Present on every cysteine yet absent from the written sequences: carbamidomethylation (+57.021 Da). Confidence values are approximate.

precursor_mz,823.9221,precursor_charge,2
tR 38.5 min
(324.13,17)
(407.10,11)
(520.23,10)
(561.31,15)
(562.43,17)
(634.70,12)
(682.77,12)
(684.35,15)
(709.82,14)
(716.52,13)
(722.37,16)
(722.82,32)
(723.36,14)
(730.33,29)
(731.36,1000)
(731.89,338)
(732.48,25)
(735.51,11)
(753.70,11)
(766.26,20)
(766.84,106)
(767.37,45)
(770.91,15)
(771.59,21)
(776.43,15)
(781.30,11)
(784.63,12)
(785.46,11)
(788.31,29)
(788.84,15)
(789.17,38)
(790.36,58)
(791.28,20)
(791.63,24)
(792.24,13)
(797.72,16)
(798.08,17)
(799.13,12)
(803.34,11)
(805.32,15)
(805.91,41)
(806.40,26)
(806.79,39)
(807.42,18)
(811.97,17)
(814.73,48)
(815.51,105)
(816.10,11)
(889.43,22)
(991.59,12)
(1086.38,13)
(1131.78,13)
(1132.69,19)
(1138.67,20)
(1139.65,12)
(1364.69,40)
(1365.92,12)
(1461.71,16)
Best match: NAPPEFQNTKLMTR
Estimated probability: 0.99
Modifications: none
Formula: C71H115N21O22S
Theoretical neutral mass: 1645.8246 Da
Error: +3.0 ppm
Intensity explained: 47%
Bond coverage: 4 of 13
Peak labels: y12^2 (731.36), y13^2 (766.84), b7-NH3 (767.37), y11 (1364.69), y9 (1138.67), b7-H2O (766.26), y9 13C (1139.65)

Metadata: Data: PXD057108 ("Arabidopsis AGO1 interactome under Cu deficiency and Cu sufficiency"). Sample origin: Arabidopsis thaliana. Sample conditions: strain: Col-0; material: seedlings; time: 12 days growth; extract: Strep-Tactin affinity purification of TST-AGO1 complexes. Proteins were proteolysed with trypsin. Acquisition: CID on Orbitrap Fusion. Fragments were measured at unit resolution, so match them within 0.5 m/z.